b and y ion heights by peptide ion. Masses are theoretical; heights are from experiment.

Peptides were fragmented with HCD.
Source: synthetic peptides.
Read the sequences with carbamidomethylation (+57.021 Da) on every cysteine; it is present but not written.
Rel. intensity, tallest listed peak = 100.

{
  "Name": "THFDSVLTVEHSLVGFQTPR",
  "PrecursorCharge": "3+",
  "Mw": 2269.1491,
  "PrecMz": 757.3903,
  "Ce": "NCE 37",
  "ions": {"175.119": [13, "y1"],"239.114": [100, "b2"],"272.172": [14, "y2"],"373.219": [4, "y3"],"386.182": [16, "b3"],"501.209": [8, "b4"],"501.278": [3, "y4"],"571.309": [7, "y10(2+)"],"588.241": [7, "b5"],"648.346": [10, "y5"],"687.310": [12, "b6"],"705.368": [51, "y6"],"735.889": [2, "y13(2+)"],"800.394": [9, "b7"],"804.436": [39, "y7"],"901.441": [4, "b8"],"917.520": [32, "y8"],"1000.510": [3, "b9"],"1004.552": [67, "y9"],"1016.529": [2, "y18(2+)"],"1129.552": [6, "b10"],"1141.611": [35, "y10"],"1270.654": [25, "y11"],"1369.722": [11, "y12"],"1470.770": [15, "y13"],"1583.854": [7, "y14"]}
}

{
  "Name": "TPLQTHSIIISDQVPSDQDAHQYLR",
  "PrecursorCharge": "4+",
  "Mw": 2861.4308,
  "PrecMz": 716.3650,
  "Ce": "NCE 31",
  "ions": {"199.108": [1, "b2"],"288.203": [2, "y2"],"358.696": [1, "y5(2+)"],"394.214": [2, "y6(2+)"],"439.740": [1, "b8(2+)"],"440.250": [1, "b4"],"443.878": [11, "y11(3+)"],"451.266": [5, "y3"],"496.282": [2, "b9(2+)"],"515.757": [2, "y8(2+)"],"573.270": [4, "y9(2+)"],"579.325": [6, "y4"],"596.340": [1, "b11(2+)"],"616.786": [6, "y10(2+)"],"653.854": [1, "b12(2+)"],"665.313": [100, "y11(2+)"],"678.357": [2, "b6"],"714.847": [11, "y12(2+)"],"716.384": [27, "y5"],"717.883": [1, "b13(2+)"],"765.389": [2, "b7"],"767.417": [1, "b14(2+)"],"778.876": [1, "y13(2+)"],"787.421": [5, "y6"],"836.390": [2, "y14(2+)"],"878.473": [5, "b8"],"879.906": [5, "y15(2+)"],"936.448": [2, "y16(2+)"],"991.557": [8, "b9"],"992.990": [1, "y17(2+)"],"1030.506": [2, "y8"],"1049.532": [1, "y18(2+)"],"1104.641": [6, "b10"],"1145.533": [2, "y9"],"1161.577": [1, "y20(2+)"],"1306.700": [1, "b12"],"1329.618": [20, "y11"],"1428.687": [1, "y12"],"1434.759": [1, "b13"]}
}

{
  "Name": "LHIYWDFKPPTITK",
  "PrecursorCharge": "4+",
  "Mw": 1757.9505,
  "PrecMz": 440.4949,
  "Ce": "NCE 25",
  "ions": {"147.113": [20, "y1"],"181.126": [1, "y3(2+)"],"248.160": [29, "y2"],"251.150": [53, "b2"],"328.703": [10, "y6(2+)"],"357.192": [22, "b5(2+)"],"361.245": [21, "y3"],"364.234": [72, "b3"],"392.750": [15, "y7(2+)"],"414.706": [4, "b6(2+)"],"462.292": [4, "y4"],"466.284": [16, "y8(2+)"],"523.798": [72, "y9(2+)"],"527.298": [48, "b4"],"552.287": [3, "b8(2+)"],"559.345": [7, "y5"],"600.814": [20, "b9(2+)"],"616.837": [9, "y10(2+)"],"656.398": [100, "y6"],"699.864": [5, "b11(2+)"],"713.377": [9, "b5"],"784.493": [5, "y7"],"828.404": [12, "b6"]}
}

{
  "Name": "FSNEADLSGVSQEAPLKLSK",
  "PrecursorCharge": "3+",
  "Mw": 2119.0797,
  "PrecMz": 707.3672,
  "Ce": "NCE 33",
  "ions": {"147.113": [43, "y1"],"234.145": [40, "y2"],"235.108": [41, "b2"],"343.234": [9, "y6(2+)"],"347.229": [34, "y3"],"349.151": [12, "b3"],"475.324": [21, "y4"],"478.193": [10, "b4"],"549.230": [6, "b5"],"550.819": [22, "y10(2+)"],"628.864": [16, "y12(2+)"],"664.257": [9, "b6"],"672.380": [38, "y13(2+)"],"685.461": [100, "y6"],"728.922": [16, "y14(2+)"],"756.498": [56, "y7"],"786.436": [24, "y15(2+)"],"821.954": [28, "y16(2+)"],"885.540": [41, "y8"],"921.395": [7, "b9"],"943.497": [16, "y18(2+)"],"943.978": [10, "b18(2+)"],"987.013": [11, "y19(2+)"],"987.494": [13, "b19(2+)"],"1013.599": [16, "y9"],"1100.631": [66, "y10"],"1199.699": [7, "y11"],"1256.721": [17, "y12"],"1343.753": [21, "y13"]}
}

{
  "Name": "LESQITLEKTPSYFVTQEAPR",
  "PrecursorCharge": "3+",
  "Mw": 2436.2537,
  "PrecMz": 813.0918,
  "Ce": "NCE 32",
  "ions": {"175.119": [8, "y1"],"243.134": [10, "b2"],"272.172": [12, "y2"],"343.209": [19, "y3"],"458.225": [6, "b4"],"472.251": [13, "y4"],"600.310": [14, "y5"],"647.825": [9, "y11(2+)"],"672.356": [10, "b6"],"701.358": [45, "y6"],"800.426": [23, "y7"],"819.425": [3, "b14(2+)"],"883.460": [20, "y15(2+)"],"947.495": [19, "y8"],"1042.578": [16, "b9"],"1048.033": [17, "b18(2+)"],"1110.558": [6, "y9"],"1197.590": [6, "y10"],"1294.643": [100, "y11"]}
}

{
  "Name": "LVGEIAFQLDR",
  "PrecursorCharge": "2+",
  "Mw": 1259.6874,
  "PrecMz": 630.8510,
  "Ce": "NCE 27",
  "ions": {"175.119": [6, "y1"],"213.160": [40, "b2"],"270.181": [8, "b3"],"290.146": [5, "y2"],"339.682": [1, "y5(2+)"],"375.201": [1, "y6(2+)"],"399.224": [21, "b4"],"403.230": [6, "y3"],"431.743": [2, "y7(2+)"],"496.264": [1, "y8(2+)"],"512.308": [4, "b5"],"524.775": [1, "y9(2+)"],"531.289": [11, "y4"],"574.309": [3, "y10(2+)"],"583.345": [3, "b6"],"678.357": [29, "y5"],"730.413": [1, "b7"],"749.394": [54, "y6"],"858.472": [1, "b8"],"862.478": [31, "y7"],"971.556": [1, "b9"],"991.521": [6, "y8"],"1048.542": [100, "y9"],"1086.583": [1, "b10"],"1147.611": [5, "y10"]}
}

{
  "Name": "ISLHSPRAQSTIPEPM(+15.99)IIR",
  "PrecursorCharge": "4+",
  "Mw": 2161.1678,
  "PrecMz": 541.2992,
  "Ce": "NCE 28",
  "ions": {"175.119": [5, "y1"],"201.123": [3, "b2"],"288.203": [4, "y2"],"323.191": [74, "y5(2+)"],"401.287": [9, "y3"],"436.239": [28, "y7(2+)"],"451.266": [4, "b4"],"492.781": [2, "y8(2+)"],"495.778": [3, "b9(2+)"],"506.607": [1, "b14(3+)"],"538.298": [5, "b5"],"538.958": [2, "b15(3+)"],"539.294": [6, "b10(2+)"],"548.323": [8, "y4"],"589.817": [76, "b11(2+)"],"635.351": [1, "b6"],"645.375": [71, "y5"],"646.359": [100, "b12(2+)"],"694.886": [3, "b13(2+)"],"759.407": [28, "b14(2+)"],"774.418": [4, "y6"],"871.471": [16, "y7"],"1178.628": [4, "b11"],"1291.712": [3, "b12"]}
}

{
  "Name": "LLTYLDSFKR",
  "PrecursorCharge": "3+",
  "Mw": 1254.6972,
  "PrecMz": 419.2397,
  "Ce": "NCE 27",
  "ions": {"175.119": [12, "y1"],"225.645": [1, "y3(2+)"],"227.175": [22, "b2"],"269.161": [8, "y4(2+)"],"303.214": [4, "y2"],"326.674": [4, "y5(2+)"],"328.223": [2, "b3"],"383.216": [27, "y6(2+)"],"450.282": [5, "y3"],"464.748": [42, "y7(2+)"],"491.286": [1, "b4"],"515.272": [100, "y8(2+)"],"537.314": [28, "y4"],"541.300": [1, "b9(2+)"],"571.814": [26, "y9(2+)"],"652.341": [61, "y5"],"765.425": [86, "y6"],"928.489": [15, "y7"],"1029.536": [3, "y8"]}
}

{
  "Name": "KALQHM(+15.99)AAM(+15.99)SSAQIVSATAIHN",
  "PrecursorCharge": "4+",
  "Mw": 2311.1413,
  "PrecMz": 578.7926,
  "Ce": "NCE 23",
  "ions": {"133.061": [12, "y1"],"270.120": [10, "y2"],"357.182": [3, "y7(2+)"],"383.204": [6, "y3"],"396.855": [1, "b11(3+)"],"406.717": [5, "y8(2+)"],"420.534": [2, "b12(3+)"],"454.241": [6, "y4"],"463.220": [9, "b13(3+)"],"500.915": [11, "b14(3+)"],"507.747": [2, "b9(2+)"],"533.938": [8, "b15(3+)"],"551.263": [42, "b10(2+)"],"555.289": [19, "y5"],"562.948": [9, "b16(3+)"],"594.779": [4, "b11(2+)"],"626.326": [14, "y6"],"630.297": [13, "b12(2+)"],"694.326": [100, "b13(2+)"],"713.358": [60, "y7"],"727.370": [5, "b21(3+)"],"750.869": [72, "b14(2+)"],"794.393": [3, "y16(2+)"],"800.403": [9, "b15(2+)"],"812.426": [14, "y8"],"925.510": [2, "y9"]}
}

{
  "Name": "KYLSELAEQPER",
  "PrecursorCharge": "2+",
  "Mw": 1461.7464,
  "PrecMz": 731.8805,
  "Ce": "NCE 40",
  "ions": {"175.119": [82, "y1"],"292.166": [23, "b2"],"304.162": [4, "y2"],"401.214": [60, "y3"],"405.250": [14, "b3"],"529.273": [55, "y4"],"621.324": [4, "b5"],"658.315": [22, "y5"],"729.353": [61, "y6"],"842.437": [68, "y7"],"971.479": [34, "y8"],"1058.511": [100, "y9"],"1171.595": [87, "y10"],"1334.659": [35, "y11"]}
}